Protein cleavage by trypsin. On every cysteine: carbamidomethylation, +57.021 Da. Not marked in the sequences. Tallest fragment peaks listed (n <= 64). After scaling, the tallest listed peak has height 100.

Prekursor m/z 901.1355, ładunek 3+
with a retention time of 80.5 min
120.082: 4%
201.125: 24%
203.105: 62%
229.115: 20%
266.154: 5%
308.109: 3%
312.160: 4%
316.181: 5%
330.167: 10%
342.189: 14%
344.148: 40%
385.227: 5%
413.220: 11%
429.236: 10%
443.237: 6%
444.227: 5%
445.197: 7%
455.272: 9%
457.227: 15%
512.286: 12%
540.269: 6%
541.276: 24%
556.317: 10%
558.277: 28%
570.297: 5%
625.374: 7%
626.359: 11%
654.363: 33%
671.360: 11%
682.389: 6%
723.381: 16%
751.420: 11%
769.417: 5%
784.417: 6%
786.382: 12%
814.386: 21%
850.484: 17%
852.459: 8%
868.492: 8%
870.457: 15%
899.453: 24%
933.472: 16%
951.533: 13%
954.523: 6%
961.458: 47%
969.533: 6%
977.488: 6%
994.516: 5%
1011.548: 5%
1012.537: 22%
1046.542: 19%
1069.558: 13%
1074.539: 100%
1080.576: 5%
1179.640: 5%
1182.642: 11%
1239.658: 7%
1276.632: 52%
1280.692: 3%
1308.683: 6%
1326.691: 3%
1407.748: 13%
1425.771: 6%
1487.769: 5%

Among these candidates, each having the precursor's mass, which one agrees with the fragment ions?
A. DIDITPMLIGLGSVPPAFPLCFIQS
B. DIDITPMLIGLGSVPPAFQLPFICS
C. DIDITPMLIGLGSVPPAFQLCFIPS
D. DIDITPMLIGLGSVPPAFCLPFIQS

Pick C, DIDITPMLIGLGSVPPAFQLCFIPS. Matching the b and y ions to the spectrum gives 13 for A, 13 for B, 15 for C and 13 for D.

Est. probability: 0.99
Peak identities:
mz,ion
203.11,y2
1276.63,y11
344.15,b3
654.36,int(PPAFQL)
558.28,b5
541.28,int(PPAFQ)
201.13,a2
899.45,b8
1012.54,b9
229.12,b2
457.23,b4
1069.56,b10
1407.75,b14-H2O
786.38,b7
512.29,int(PMLIG)
1182.64,b11
413.22,int(PPAF)
330.17,int(DIT)
429.24,a4
625.37,int(PMLIGL)
1239.66,b12
540.27,b5-H2O
1425.77,b14
1308.68,b13-H2O
444.23,int(PAFQ)
316.18,y3
994.52,b9-H2O
120.08,immonium F
1326.69,b13
308.11,int(CF)